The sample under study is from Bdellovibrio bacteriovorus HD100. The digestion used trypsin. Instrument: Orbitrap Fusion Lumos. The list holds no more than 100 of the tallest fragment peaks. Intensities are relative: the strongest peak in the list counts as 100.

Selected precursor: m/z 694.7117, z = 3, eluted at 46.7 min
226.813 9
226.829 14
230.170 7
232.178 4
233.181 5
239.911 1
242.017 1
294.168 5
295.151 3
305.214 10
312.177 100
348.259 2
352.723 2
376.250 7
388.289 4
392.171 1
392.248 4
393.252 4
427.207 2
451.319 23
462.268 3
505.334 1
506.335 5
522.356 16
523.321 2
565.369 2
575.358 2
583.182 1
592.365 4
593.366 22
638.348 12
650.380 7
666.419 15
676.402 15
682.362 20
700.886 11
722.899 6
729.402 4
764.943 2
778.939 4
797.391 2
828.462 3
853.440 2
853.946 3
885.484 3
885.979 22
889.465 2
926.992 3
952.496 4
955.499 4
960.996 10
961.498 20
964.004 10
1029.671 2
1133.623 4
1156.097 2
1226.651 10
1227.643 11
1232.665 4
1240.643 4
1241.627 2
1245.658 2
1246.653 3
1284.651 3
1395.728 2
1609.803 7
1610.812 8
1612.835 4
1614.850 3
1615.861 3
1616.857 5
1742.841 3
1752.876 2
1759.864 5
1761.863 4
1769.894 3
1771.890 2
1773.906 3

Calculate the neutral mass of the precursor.
2081.113 Da, found by subtracting 1.00728 from the m/z and multiplying the difference by 3.

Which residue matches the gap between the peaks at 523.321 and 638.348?
The match is aspartate (D): gap 115.027, residue mass 115.027.

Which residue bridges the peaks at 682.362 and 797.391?
The gap comes to 115.029. The residue that fits is aspartate (D), residue mass 115.027.

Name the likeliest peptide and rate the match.
(tmtpro)-AFDTNK(tmtpro)DGVVDHR [confident, 99%]

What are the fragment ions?
294.168 is y2-H2O, 295.151 is y2-NH3, 305.214 is whole tag, 312.177 is y2, 348.259 is a1, 376.250 is b1, 427.207 is y3, 523.321 is b2, 638.348 is b3, 682.362 is y6, 700.886 is b7++, 722.899 is y10++, 729.402 is b8++, 778.939 is b9++, 797.391 is y7, 828.462 is b10++, 853.440 is b5, 853.946 is y12++, 885.979 is b11++

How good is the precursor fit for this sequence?
Theoretical m/z 694.7123; mass error -0.9 ppm.